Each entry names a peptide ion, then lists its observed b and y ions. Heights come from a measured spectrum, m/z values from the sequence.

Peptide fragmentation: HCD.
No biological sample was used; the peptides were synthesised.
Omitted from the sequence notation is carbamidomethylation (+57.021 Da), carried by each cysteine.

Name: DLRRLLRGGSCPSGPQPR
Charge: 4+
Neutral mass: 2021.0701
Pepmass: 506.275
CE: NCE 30
MZ 554.3045 INT 100.0 y5
MZ 497.2831 INT 88.9 y4
MZ 490.2649 INT 66.7 b13+++
MZ 428.9033 INT 55.6 b11+++
MZ 509.2721 INT 44.4 b14+++
MZ 249.1452 INT 33.3 y4++
MZ 641.3365 INT 33.3 y6
MZ 272.1717 INT 22.2 y2
MZ 369.6983 INT 22.2 y7++
MZ 738.3893 INT 22.2 y7
MZ 763.4044 INT 22.2 b14++
MZ 175.1190 INT 11.1 y1
MZ 461.2542 INT 11.1 b12+++
MZ 584.3091 INT 11.1 b16+++

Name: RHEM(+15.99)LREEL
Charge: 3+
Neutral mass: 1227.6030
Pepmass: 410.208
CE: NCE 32
MZ 294.1673 INT 100.0 b2
MZ 147.5873 INT 53.0 b2++
MZ 659.3723 INT 44.0 y5
MZ 132.1019 INT 43.0 y1
MZ 546.2882 INT 42.0 y4
MZ 212.1086 INT 41.0 b3++
MZ 423.2099 INT 41.0 b3
MZ 549.2615 INT 33.0 b8++
MZ 420.2189 INT 17.0 b6++
MZ 285.6263 INT 14.0 b4++
MZ 484.7402 INT 12.0 b7++
MZ 570.2453 INT 8.0 b4
MZ 806.4077 INT 5.0 y6
MZ 468.2288 INT 3.0 y7++

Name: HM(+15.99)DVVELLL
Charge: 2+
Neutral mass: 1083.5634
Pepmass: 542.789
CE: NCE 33
MZ 727.3079 INT 100.0 b6
MZ 840.3920 INT 68.0 b7
MZ 245.1860 INT 23.0 y2
MZ 598.2654 INT 21.0 b5
MZ 499.1969 INT 19.0 b4
MZ 132.1019 INT 18.0 y1
MZ 285.1016 INT 7.0 b2
MZ 364.1576 INT 5.0 b6++
MZ 400.1285 INT 5.0 b3
MZ 299.6363 INT 4.0 b5++

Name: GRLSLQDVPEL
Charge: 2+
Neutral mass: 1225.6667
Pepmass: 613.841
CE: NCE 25
MZ 869.4839 INT 100.0 b8
MZ 358.1973 INT 83.0 y3
MZ 770.4155 INT 20.0 b7
MZ 435.2456 INT 4.0 b8++
MZ 483.7720 INT 4.0 b9++
MZ 1095.5793 INT 4.0 b10
MZ 385.7114 INT 3.0 b7++
MZ 655.3886 INT 3.0 b6
MZ 132.1019 INT 2.0 y1
MZ 261.1445 INT 2.0 y2
MZ 457.2657 INT 2.0 y4
MZ 548.2933 INT 2.0 b10++
MZ 527.3300 INT 1.0 b5

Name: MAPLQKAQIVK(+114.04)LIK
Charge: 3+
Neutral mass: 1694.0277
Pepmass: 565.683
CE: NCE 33
MZ 746.9823 INT 100.0 y12++
MZ 698.4559 INT 54.4 y11++
MZ 1026.6670 INT 36.8 y8
MZ 615.4188 INT 33.8 y4
MZ 714.4872 INT 33.8 y5
MZ 203.0849 INT 29.4 b2
MZ 641.9139 INT 29.4 y10++
MZ 827.5713 INT 23.5 y6
MZ 147.1128 INT 19.1 y1
MZ 577.8846 INT 19.1 y9++
MZ 1154.7620 INT 19.1 y9
MZ 782.5009 INT 17.6 y13++
MZ 955.6299 INT 17.6 y7
MZ 260.1969 INT 14.7 y2
MZ 373.2809 INT 10.3 y3
MZ 1282.8206 INT 5.9 y10
MZ 357.7473 INT 2.9 y5++

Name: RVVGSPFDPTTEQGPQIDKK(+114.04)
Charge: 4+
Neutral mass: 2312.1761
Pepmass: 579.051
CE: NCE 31
MZ 499.2987 INT 100.0 b5
MZ 728.3755 INT 68.0 y12++
MZ 858.4468 INT 68.0 b8
MZ 504.2776 INT 23.0 y3
MZ 617.3617 INT 21.0 y4
MZ 743.4199 INT 20.0 b7
MZ 899.4945 INT 20.0 y7
MZ 421.7402 INT 17.0 y6++
MZ 842.4730 INT 15.0 y6
MZ 261.1557 INT 12.0 y1
MZ 389.2507 INT 11.0 y2
MZ 298.6794 INT 10.0 b6++
MZ 785.8890 INT 10.0 y13++
MZ 355.2452 INT 8.0 b3
MZ 412.2667 INT 7.0 b4
MZ 450.2509 INT 7.0 y7++
MZ 578.8015 INT 7.0 y9++
MZ 629.3253 INT 6.0 y10++
MZ 745.4203 INT 6.0 y5
MZ 907.9496 INT 6.0 y15++
MZ 485.9195 INT 5.0 y12+++
MZ 679.8492 INT 5.0 y11++
MZ 514.2802 INT 4.0 y8++
MZ 736.3624 INT 4.0 b14++
MZ 1156.5957 INT 4.0 y9
MZ 1257.6433 INT 4.0 y10
MZ 256.1768 INT 3.0 b2
MZ 429.7271 INT 3.0 b8++
MZ 478.2534 INT 3.0 b9++
MZ 1027.5531 INT 3.0 y8
MZ 250.1530 INT 2.0 b5++
MZ 1157.5950 INT 2.0 b11
MZ 309.1845 INT 1.0 y4++
MZ 372.2136 INT 1.0 b7++
MZ 643.8224 INT 1.0 b12++
MZ 1358.6910 INT 1.0 y11

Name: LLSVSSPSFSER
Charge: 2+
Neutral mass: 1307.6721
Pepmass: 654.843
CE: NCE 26
MZ 896.4108 INT 100.0 y8
MZ 1082.5112 INT 99.0 y10
MZ 722.3468 INT 60.0 y6
MZ 227.1754 INT 40.0 b2
MZ 809.3788 INT 39.0 y7
MZ 314.2074 INT 22.0 b3
MZ 995.4792 INT 22.0 y9
MZ 541.7593 INT 6.0 y10++
MZ 361.6770 INT 4.0 y6++
MZ 413.2758 INT 4.0 b4
MZ 598.3013 INT 4.0 y11++
MZ 625.2940 INT 3.0 y5
MZ 175.1190 INT 2.0 y1
MZ 500.3079 INT 2.0 b5
MZ 538.2620 INT 2.0 y4
MZ 1195.5953 INT 2.0 y11
MZ 391.1936 INT 1.0 y3

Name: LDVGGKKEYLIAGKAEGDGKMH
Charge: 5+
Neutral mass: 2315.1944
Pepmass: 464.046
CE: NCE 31
MZ 156.0768 INT 100.0 y1
MZ 550.7613 INT 100.0 y11++
MZ 663.6790 INT 53.0 y19+++
MZ 607.3033 INT 52.0 y12++
MZ 229.1183 INT 44.0 b2
MZ 236.6205 INT 41.0 y4++
MZ 515.2427 INT 37.0 y10++
MZ 287.1172 INT 25.0 y2
MZ 644.2820 INT 25.0 y6
MZ 844.3618 INT 25.0 y8
MZ 472.2337 INT 15.0 y4
MZ 773.3246 INT 13.0 y7
MZ 486.7320 INT 9.0 y9++
MZ 663.8453 INT 8.0 y13++
MZ 367.5099 INT 6.0 y11+++
MZ 422.6845 INT 6.0 y8++
MZ 405.2047 INT 5.0 y12+++
MZ 990.5255 INT 5.0 b9
MZ 495.7664 INT 4.0 b9++
MZ 570.3246 INT 4.0 b6
MZ 608.8505 INT 4.0 b11++
MZ 644.6718 INT 4.0 y18+++
MZ 745.3770 INT 4.0 y14++
MZ 873.9458 INT 4.0 y16++
MZ 1029.4781 INT 4.0 y10
MZ 208.1097 INT 3.0 y3++
MZ 322.6447 INT 3.0 y6++
MZ 415.2122 INT 3.0 y3
MZ 587.2606 INT 3.0 y5
MZ 809.8983 INT 3.0 y15++
MZ 1100.5153 INT 3.0 y11
MZ 343.8309 INT 2.0 y10+++
MZ 387.1660 INT 2.0 y7++
MZ 582.9663 INT 2.0 y16+++
MZ 972.4567 INT 2.0 y9
MZ 1103.6095 INT 2.0 b10
MZ 442.8993 INT 1.0 y13+++
MZ 615.6633 INT 1.0 b18+++
MZ 625.6646 INT 1.0 y17+++
MZ 677.3688 INT 1.0 b20+++

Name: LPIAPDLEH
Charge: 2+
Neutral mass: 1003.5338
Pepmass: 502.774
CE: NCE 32
MZ 610.2831 INT 100.0 y5
MZ 681.3203 INT 98.0 y6
MZ 211.1441 INT 77.0 b2
MZ 446.2322 INT 73.0 y8++
MZ 794.4043 INT 47.0 y7
MZ 156.0768 INT 46.0 y1
MZ 891.4570 INT 16.0 y8
MZ 285.1194 INT 14.0 y2
MZ 398.2034 INT 13.0 y3
MZ 395.2653 INT 11.0 b4
MZ 305.6452 INT 9.0 y5++
MZ 324.2282 INT 7.0 b3
MZ 513.2303 INT 7.0 y4

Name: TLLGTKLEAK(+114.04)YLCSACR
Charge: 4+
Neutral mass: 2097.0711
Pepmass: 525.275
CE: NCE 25
MZ 628.6537 INT 100.0 y15+++
MZ 653.2494 INT 33.0 y5
MZ 590.9590 INT 30.0 y14+++
MZ 215.1390 INT 27.0 b2
MZ 493.2188 INT 16.0 y4
MZ 766.3334 INT 12.0 y6
MZ 929.3968 INT 7.0 y7
MZ 666.3484 INT 6.0 y16+++
MZ 406.1867 INT 4.0 y3
MZ 885.9349 INT 4.0 y14++
MZ 327.1283 INT 3.0 y5++
MZ 465.2020 INT 3.0 y7++
MZ 586.2710 INT 3.0 y8++
MZ 621.7896 INT 3.0 y9++
MZ 742.8528 INT 3.0 y11++
MZ 175.1190 INT 2.0 y1
MZ 328.2231 INT 2.0 b3
MZ 335.1496 INT 2.0 y2
MZ 383.6704 INT 2.0 y6++
MZ 571.9519 INT 2.0 y13+++
MZ 686.3109 INT 2.0 y10++
MZ 857.4242 INT 2.0 y13++
MZ 538.2693 INT 1.0 y12+++
MZ 806.9003 INT 1.0 y12++

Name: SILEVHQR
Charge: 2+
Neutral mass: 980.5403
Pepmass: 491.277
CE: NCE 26
MZ 391.2194 INT 100.0 y6++
MZ 781.4315 INT 75.0 y6
MZ 201.1234 INT 50.0 b2
MZ 668.3475 INT 47.0 y5
MZ 539.3049 INT 33.0 y4
MZ 440.2365 INT 32.0 y3
MZ 314.2074 INT 13.0 b3
MZ 303.1775 INT 12.0 y2
MZ 443.2500 INT 11.0 b4
MZ 447.7614 INT 8.0 y7++
MZ 175.1190 INT 6.0 y1
MZ 334.6774 INT 6.0 y5++
MZ 270.1561 INT 5.0 y4++
MZ 679.3774 INT 3.0 b6
MZ 542.3184 INT 2.0 b5
MZ 807.4359 INT 2.0 b7